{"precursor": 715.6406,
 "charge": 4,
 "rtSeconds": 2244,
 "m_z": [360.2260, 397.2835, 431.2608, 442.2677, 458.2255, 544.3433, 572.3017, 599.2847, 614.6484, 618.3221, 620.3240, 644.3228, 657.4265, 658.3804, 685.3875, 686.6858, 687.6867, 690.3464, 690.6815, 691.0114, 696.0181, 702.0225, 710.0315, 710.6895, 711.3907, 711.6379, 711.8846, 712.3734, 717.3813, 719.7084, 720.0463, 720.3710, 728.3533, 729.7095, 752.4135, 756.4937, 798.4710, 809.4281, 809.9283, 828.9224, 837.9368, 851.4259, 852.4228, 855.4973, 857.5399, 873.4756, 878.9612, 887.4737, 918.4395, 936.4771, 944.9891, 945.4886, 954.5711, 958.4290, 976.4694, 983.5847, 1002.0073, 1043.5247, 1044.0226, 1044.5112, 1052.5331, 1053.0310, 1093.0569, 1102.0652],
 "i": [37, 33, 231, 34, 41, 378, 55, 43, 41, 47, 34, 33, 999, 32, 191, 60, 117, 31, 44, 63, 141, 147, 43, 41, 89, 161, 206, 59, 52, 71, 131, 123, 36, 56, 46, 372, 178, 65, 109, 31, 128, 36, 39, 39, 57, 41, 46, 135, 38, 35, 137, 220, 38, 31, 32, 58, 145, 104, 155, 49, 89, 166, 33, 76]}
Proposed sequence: KVETNIIGKPFSTSN(+0.98)GVDNTVLIAVNK (leaning, 70%)
Observed mass: 2858.533 Da
Fragment ions: y6 = 657.43, y5 = 544.34, y7 = 756.49, y4 = 431.26, b18++ isotope = 945.49, p-NH3++++ 2nd isotope = 711.88, b6 = 685.39, b7 = 798.47, b20++ isotope = 1053.03, p-NH3++++ isotope = 711.64, b20-NH3++ = 1044.02, b20+++ = 702.02, b19++ = 1002.01, b18++ = 944.99, b17++ = 887.47, b16++ = 837.94, b15++ isotope = 809.93, b20-H2O++ = 1043.52, b20++ = 1052.53, p-NH3++++ = 711.39, b21++ = 1102.07, b15++ = 809.43, b9 = 983.58, y8 = 857.54, b5 = 572.30, b17-NH3++ = 878.96, ETNI internal = 458.23, b8 = 855.50, y9-NH3 = 954.57, y3 = 360.23, b18-NH3++ = 936.48, TNII internal = 442.27, VLIA internal = 397.28, b21-H2O++ = 1093.06, b16-H2O++ = 828.92

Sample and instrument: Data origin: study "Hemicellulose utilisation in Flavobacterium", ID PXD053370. organism=Flavobacterium sp. F52. Cultures harvested at mid-late growth, lysed by boiling in LDS buffer, single SDS-PAGE gel band excised, reduced/alkylated, trypsin digested; nanoLC-ESI-MS/MS on Orbitrap Fusion, 60 min gradient, 25 cm column; MaxQuant LFQ. Recorded for this sample: strain: DSM2064 (UW101); material: whole cells; medium: minimal A medium with xyloglucan. Digestion of the proteins employed trypsin. The instrument used was Orbitrap Fusion.